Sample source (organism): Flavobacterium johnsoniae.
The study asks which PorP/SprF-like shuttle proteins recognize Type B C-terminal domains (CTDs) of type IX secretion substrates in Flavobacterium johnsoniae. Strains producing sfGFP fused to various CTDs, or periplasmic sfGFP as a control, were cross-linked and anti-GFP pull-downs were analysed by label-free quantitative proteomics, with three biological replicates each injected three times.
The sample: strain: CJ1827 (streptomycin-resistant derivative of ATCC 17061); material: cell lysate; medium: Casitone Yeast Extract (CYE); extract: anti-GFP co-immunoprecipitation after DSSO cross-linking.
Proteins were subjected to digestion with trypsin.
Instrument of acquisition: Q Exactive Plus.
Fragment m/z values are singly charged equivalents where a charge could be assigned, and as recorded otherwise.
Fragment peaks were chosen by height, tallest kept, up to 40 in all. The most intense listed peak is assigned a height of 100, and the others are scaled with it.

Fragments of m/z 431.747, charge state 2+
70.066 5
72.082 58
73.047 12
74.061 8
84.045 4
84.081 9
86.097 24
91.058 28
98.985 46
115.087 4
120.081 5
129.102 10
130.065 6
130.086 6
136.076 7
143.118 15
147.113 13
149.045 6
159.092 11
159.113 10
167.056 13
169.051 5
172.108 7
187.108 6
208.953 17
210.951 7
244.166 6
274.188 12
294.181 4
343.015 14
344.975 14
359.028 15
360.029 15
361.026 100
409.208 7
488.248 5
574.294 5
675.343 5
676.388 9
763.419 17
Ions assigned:
72.082	imm. V
74.061	imm. T
84.045	imm. E-H2O
84.081	imm. K-NH3
86.097	imm. L/I
129.102	y1-H2O
130.086	y1-NH3
147.113	y1
159.113	a2
187.108	b2
676.388	y6
763.419	y7
Proposed peptides:
1. VSTSEVLK - likely, 80%
2. VSESLSLK - long shot, 5%
More than one peptide fits the precursor and some of the fragments.